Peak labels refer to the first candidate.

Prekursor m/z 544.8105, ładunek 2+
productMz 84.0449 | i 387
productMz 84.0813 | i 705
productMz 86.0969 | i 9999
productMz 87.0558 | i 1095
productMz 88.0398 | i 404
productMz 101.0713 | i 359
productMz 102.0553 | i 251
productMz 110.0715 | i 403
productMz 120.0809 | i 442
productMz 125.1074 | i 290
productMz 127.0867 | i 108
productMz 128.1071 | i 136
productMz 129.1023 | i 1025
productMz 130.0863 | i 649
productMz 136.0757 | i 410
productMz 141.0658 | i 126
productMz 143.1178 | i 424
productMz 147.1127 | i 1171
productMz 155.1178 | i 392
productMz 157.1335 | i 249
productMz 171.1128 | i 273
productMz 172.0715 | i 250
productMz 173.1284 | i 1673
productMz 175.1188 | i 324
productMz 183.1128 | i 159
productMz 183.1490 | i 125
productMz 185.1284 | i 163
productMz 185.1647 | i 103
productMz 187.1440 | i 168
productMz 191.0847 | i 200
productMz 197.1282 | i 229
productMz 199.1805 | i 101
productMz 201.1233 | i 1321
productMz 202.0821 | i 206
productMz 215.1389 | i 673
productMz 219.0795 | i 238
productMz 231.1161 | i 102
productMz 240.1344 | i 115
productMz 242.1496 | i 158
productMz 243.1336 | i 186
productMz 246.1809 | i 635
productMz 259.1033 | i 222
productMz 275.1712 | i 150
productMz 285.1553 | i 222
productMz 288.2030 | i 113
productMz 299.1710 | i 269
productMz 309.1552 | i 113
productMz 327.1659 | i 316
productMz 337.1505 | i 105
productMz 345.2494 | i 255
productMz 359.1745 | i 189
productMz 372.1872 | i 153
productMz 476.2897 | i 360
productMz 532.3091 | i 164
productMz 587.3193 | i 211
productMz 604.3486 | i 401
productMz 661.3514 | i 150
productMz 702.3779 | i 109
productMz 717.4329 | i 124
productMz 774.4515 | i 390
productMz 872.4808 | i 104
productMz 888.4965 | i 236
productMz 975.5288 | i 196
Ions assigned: 147.1127 [y1 +K], 246.1809 [y2 +V], 345.2494 [y3 +V], 476.2897 [y4 +M], 604.3486 [y5 +Q], 717.4329 [y6 +L], 774.4515 [y7 +G], 888.4965 [y8 +N], 975.5288 [y9 +S], 201.1233 [b2 +LS], 372.1872 [b4 +NG], 129.1023 [y1-H2O], 130.0863 [y1-NH3], 587.3193 [y5-NH3], 183.1128 [b2-H2O], 173.1284 [a2], 143.1178 [int GL-CO], 171.1128 [int GL], 172.0715 [int NG], 202.0821 [int SN], 231.1161 [int MV], 242.1496 [int LQ], 259.1033 [int SNG], 285.1553 [int NGL], 299.1710 [int GLQ], 359.1745 [int QMV], 84.0449 [Q-NH3 immonium], 84.0813 [K-NH3 immonium], 86.0969 [L/I immonium], 87.0558 [N immonium], 101.0713 [Q immonium]
Plausible peptides:
1. LSNGLQMVVK (near certain)
Molecular formula: C47H85N13O14S; Precursor mass error: +0.4 ppm; Cleavages seen: 9 of 9; Protein's organism: Aliivibrio salmonicida; Precursor neutral mass: 1087.606 Da; Order taken from the database: none

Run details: Taxonomy: Aliivibrio salmonicida LFI1238. Recorded for this sample: strain: LFI1238; medium: minimal medium with 1% beta-chitin as sole carbon source; time: mid-exponential phase. Digest: trypsin. Spectra were acquired by HCD fragmentation; the instrument was Q Exactive.